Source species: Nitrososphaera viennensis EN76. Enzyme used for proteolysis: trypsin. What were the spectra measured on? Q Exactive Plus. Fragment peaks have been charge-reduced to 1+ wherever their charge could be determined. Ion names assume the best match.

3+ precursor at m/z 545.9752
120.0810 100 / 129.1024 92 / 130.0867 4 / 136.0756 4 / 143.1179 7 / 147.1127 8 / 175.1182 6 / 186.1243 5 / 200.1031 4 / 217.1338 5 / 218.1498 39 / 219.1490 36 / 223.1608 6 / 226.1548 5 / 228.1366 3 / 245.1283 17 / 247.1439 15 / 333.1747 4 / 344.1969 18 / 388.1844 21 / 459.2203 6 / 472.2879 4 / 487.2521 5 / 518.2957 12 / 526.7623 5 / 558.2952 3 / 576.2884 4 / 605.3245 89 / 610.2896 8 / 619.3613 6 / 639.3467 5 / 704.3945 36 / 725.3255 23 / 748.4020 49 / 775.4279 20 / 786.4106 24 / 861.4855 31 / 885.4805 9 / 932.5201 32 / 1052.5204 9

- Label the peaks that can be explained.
  120.0810: Imm-F | 129.1024: y1-H2O | 130.0867: y1-NH3 | 147.1127: y1 | 186.1243: int. GK | 217.1338: int. PF-CO | 218.1498: y2 | 219.1490: int. FV-CO | 226.1548: b2 | 228.1366: b4-NH3 2+ | 245.1283: int. PF | 247.1439: int. FV | 333.1747: y3 | 344.1969: int. PFV | 388.1844: int. SGKD | 472.2879: b4 | 518.2957: y5 | 605.3245: y6 | 619.3613: b5 | 704.3945: y7 | 748.4020: b6 | 775.4279: y8 | 861.4855: b7 | 932.5201: b8

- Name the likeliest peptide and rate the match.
  KPFVFELAVSGKDAK (confidence 99%)

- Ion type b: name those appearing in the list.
  b2, b4, b5, b6, b7 and b8.

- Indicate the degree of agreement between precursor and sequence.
  The calculated m/z comes out at 545.9750, for an error of +0.4 ppm.

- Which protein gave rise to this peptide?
  50S ribosomal protein L3 (rpl3p, A0A060HGI5), residues 156 to 170.

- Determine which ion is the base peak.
  That's Imm-F at m/z 120.0810, in other words the immonium ion of phenylalanine.